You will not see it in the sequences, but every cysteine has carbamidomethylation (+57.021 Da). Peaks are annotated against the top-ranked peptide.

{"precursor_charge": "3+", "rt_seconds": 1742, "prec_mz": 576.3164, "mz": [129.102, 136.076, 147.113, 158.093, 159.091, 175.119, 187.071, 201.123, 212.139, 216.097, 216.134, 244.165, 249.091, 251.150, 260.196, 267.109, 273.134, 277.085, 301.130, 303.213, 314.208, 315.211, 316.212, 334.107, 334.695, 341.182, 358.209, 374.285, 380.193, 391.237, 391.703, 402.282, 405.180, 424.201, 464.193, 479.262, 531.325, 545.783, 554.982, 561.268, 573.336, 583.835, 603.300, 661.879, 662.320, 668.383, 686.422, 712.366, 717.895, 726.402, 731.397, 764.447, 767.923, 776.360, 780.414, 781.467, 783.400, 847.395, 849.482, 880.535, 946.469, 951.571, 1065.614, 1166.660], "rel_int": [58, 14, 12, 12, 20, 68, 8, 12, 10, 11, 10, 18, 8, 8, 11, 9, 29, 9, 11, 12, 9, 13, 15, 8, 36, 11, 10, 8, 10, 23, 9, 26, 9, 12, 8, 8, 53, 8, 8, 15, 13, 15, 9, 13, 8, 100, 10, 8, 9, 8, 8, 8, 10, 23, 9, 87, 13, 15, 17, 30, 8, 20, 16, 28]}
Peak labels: 175.12 (y1 +R), 303.21 (y2 +K), 402.28 (y3 +V), 531.33 (y4 +E), 668.38 (y5 +H), 334.70 (y5(2+)), 781.47 (y6 +L), 391.24 (y6(2+)), 880.54 (y7 +V), 951.57 (y8 +A), 1065.61 (y9 +N), 1166.66 (y10 +T), 583.84 (y10(2+)), 661.88 (y12(2+) +GV), 726.40 (y13(2+) +E), 405.18 (b3 +KM(ox)E), 561.27 (b5 +GV), 662.32 (b6 +T), 776.36 (b7 +N), 847.40 (b8 +A), 424.20 (b8(2+)), 946.47 (b9 +V), 158.09 (y1-NH3), 764.45 (y6-NH3), 717.90 (y13-NH3(2+)), 212.14 (b2-CH4SO), 341.18 (b3-CH4SO), 712.37 (b7-CH4SO), 783.40 (b8-CH4SO), 554.98 (precursor-CH4SO(3+)), 187.07 (int(EG)), 201.12 (int(VT)), 216.10 (int(TN)), 249.09 (int(M(ox)E-CO)), 251.15 (int(LH)), 267.11 (int(HE)), 277.09 (int(M(ox)E)), 334.11 (int(M(ox)EG)), 380.19 (int(LHE)), 479.26 (int(VLHE))
Peptide call: KM(ox)EGVTNAVLHEVKR, 99%
PTMs: oxidation on M2
Formula: C73H127N23O23S
Theoretical neutral mass: 1725.9196 Da
Error: +4.5 ppm
Cleavages seen: 12 of 14
Source protein: Alpha-ketoglutarate-dependent dioxygenase FTO (FTO, Q9C0B1)
Location: 409-423
Species: Homo sapiens
Precursor neutral mass: 1725.927 Da
Order not shown by the fragments: K1-M2, G4-V5

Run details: In terms of species, the sample is from Homo sapiens. The sample: clinical group: histologically normal; time: fetal; material: ovary; extract: basic reversed-phase peptide fractionation; method: basic reversed-phase fractionation, LTQ Orbitrap Elite; fraction: 09. Proteins were cut into peptides with trypsin. Fragmentation technique: HCD.